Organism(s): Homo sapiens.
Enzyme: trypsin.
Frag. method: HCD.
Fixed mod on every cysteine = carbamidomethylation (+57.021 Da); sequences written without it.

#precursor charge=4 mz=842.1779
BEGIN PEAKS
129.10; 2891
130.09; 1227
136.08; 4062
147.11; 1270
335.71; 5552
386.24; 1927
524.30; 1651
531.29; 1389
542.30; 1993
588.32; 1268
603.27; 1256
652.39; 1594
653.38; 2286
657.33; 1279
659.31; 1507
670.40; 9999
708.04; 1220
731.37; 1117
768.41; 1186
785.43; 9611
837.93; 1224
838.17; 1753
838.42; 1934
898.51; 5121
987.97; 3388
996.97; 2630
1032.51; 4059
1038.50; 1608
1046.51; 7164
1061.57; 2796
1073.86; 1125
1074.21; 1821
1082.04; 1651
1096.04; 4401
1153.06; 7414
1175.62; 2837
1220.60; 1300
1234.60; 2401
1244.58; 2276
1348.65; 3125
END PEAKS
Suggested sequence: TKEEDGREAVEFRQETSVVNYIDQRPAAK, probability 0.90
Modified residues: none
Elemental formula: C143H229N43O51
Backbone bonds with an ion: 11 of 28
From protein: Proton-activated chloride channel (PACC1, Q9H813)
Protein positions: 247-275
Species: Homo sapiens
Residues the ladder does not order: T1-D5, G6-E11, F12-S17, Q24-R25, P26-A28
Fragment annotation:
BEGIN PEAKS
129.10; 2891 <y(1)-H2O>
130.09; 1227 <y(1)-NH3>
136.08; 4062 <imm Y>
147.11; 1270 <y(1)>
335.71; 5552 <y(6)(2+)>
386.24; 1927 <y(4)>
524.30; 1651 <n/a>
531.29; 1389 <y(9)(2+)>
542.30; 1993 <n/a>
588.32; 1268 <y(10)(2+)>
603.27; 1256 <b(5)>
652.39; 1594 <n/a>
653.38; 2286 <y(6)-NH3>
657.33; 1279 <n/a>
659.31; 1507 <n/a>
670.40; 9999 <y(6)>
708.04; 1220 <y(18)(3+)>
731.37; 1117 <n/a>
768.41; 1186 <n/a>
785.43; 9611 <y(7)>
837.93; 1224 <precursor-NH3(4+)>
838.17; 1753 <precursor-NH3(4+) M+1>
838.42; 1934 <precursor-NH3(4+) M+2>
898.51; 5121 <y(8)>
987.97; 3388 <b(17)-H2O(2+)>
996.97; 2630 <b(17)(2+)>
1032.51; 4059 <n/a>
1038.50; 1608 <n/a>
1046.51; 7164 <b(18)(2+)>
1061.57; 2796 <y(9)>
1073.86; 1125 <b(28)(3+)>
1074.21; 1821 <n/a>
1082.04; 1651 <n/a>
1096.04; 4401 <b(19)(2+)>
1153.06; 7414 <b(20)(2+)>
1175.62; 2837 <y(10)>
1220.60; 1300 <n/a>
1234.60; 2401 <b(21)(2+)>
1244.58; 2276 <b(11)>
1348.65; 3125 <b(23)(2+)>
END PEAKS